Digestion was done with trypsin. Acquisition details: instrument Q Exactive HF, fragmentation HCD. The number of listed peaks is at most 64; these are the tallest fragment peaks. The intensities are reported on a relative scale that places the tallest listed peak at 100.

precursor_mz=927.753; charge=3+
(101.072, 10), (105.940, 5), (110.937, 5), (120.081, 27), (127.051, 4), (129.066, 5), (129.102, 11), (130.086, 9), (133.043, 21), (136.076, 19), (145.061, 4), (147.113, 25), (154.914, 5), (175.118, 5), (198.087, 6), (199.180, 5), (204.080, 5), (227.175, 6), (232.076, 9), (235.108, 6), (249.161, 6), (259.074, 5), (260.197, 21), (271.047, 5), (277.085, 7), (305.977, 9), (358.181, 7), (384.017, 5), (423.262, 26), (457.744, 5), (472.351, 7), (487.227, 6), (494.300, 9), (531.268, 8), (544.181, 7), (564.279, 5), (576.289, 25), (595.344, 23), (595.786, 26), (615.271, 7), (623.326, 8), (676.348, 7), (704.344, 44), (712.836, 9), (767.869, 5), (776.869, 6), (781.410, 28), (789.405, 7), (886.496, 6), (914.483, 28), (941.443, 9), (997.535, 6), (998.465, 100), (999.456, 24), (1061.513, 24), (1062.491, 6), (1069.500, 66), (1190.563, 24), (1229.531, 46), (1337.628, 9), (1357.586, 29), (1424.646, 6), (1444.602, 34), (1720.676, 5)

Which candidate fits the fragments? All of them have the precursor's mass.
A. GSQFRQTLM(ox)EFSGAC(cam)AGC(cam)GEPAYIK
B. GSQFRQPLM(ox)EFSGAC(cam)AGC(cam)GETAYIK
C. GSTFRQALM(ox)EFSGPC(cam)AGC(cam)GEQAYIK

B. b and y ions that find a matching peak: 7 for A, 26 for B and 5 for C.

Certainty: confident, 99%
Marked peaks:
- 101.072: imm Q
- 120.081: imm F
- 127.051: b(2)-H2O
- 129.066: GA internal
- 129.102: y(1)-H2O
- 130.086: y(1)-NH3
- 133.043: imm C(cam)
- 136.076: imm Y
- 145.061: b(2)
- 147.113: y(1)
- 204.080: AC(cam)-CO internal
- 232.076: AC(cam) internal
- 235.108: FS internal
- 259.074: M(ox)E-H2O internal
- 260.197: y(2)
- 277.085: M(ox)E internal
- 358.181: PLM(ox) internal
- 423.262: y(3)
- 457.744: b(8)^2+
- 494.300: y(4)
- 531.268: b(9)^2+
- 576.289: b(5)
- 595.344: y(5)
- 595.786: b(10)^2+
- 615.271: y(11)^2+
- 676.348: a(6)
- 704.344: b(6)
- 712.836: b(12)^2+
- 767.869: b(14)-H2O^2+
- 776.869: b(14)^2+
- 781.410: y(7)
- 886.496: a(8)
- 914.483: b(8)
- 941.443: y(8)
- 998.465: y(9)
- 1061.513: b(9)
- 1069.500: y(10)
- 1190.563: b(10)
- 1229.531: y(11)
- 1337.628: b(11)
- 1357.586: y(13)
- 1424.646: b(12)
- 1444.602: y(14)